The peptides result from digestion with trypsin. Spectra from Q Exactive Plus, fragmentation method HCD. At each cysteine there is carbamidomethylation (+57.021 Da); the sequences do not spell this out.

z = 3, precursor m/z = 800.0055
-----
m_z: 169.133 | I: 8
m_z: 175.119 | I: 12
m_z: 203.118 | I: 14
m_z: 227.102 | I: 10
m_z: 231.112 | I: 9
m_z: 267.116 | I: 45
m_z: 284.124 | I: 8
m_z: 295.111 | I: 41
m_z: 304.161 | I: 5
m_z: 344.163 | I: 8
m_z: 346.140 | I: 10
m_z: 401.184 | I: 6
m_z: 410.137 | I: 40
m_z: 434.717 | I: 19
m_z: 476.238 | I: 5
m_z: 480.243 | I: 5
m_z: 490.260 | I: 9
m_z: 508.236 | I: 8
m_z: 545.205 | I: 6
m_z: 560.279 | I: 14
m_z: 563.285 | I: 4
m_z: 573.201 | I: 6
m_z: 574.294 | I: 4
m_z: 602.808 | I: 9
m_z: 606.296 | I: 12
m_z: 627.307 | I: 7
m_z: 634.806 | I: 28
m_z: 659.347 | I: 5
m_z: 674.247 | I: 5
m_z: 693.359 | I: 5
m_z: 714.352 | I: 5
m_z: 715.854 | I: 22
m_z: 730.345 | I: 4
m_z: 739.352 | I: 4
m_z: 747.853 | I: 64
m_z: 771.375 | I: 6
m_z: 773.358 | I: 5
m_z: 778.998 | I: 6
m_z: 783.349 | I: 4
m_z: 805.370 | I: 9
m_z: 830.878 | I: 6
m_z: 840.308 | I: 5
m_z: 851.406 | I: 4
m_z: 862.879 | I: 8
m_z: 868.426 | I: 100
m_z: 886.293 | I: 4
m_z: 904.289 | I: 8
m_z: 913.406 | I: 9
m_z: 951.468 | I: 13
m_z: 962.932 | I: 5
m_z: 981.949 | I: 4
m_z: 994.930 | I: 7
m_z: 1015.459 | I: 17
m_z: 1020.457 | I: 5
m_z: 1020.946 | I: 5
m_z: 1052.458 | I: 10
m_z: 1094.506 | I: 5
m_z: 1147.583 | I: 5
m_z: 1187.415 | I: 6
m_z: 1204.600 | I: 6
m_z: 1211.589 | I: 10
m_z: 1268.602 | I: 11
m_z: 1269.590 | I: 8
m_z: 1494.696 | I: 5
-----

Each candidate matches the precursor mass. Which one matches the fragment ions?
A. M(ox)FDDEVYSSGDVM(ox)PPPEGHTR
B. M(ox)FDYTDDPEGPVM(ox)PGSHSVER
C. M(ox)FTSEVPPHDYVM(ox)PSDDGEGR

Answer: B
Matches (b and y ions) = 5 for A, 25 for B and 4 for C.

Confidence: 0.99
Interpreted peaks: 175.119 = y1, 227.102 = int(PE), 231.112 = b2-CH4SO, 267.116 = a2, 284.124 = int(PEG), 295.111 = b2, 304.161 = y2, 344.163 = int(PVM(ox)), 346.140 = b3-CH4SO, 401.184 = int(GPVM(ox)), 410.137 = b3, 434.717 = y8++, 476.238 = y9-CH4SO++, 480.243 = int(PEGPV), 490.260 = y4, 508.236 = y9++, 545.205 = a4, 573.201 = b4, 574.294 = y11-CH4SO++, 602.808 = y12-CH4SO++, 606.296 = y11++, 634.806 = y12++, 674.247 = b5, 714.352 = y6, 715.854 = y14-CH4SO++, 747.853 = y14++, 771.375 = y7, 805.370 = y15++, 830.878 = y16-CH4SO++, 840.308 = b7-CH4SO, 851.406 = y8-NH3, 862.879 = y16++, 868.426 = y8, 886.293 = b7-H2O, 913.406 = y17++, 951.468 = y9-CH4SO, 962.932 = y18-CH4SO++, 994.930 = y18++, 1015.459 = y9, 1052.458 = y19++, 1147.583 = y11-CH4SO, 1187.415 = b10, 1204.600 = y12-CH4SO, 1211.589 = y11, 1268.602 = y12, 1494.696 = y14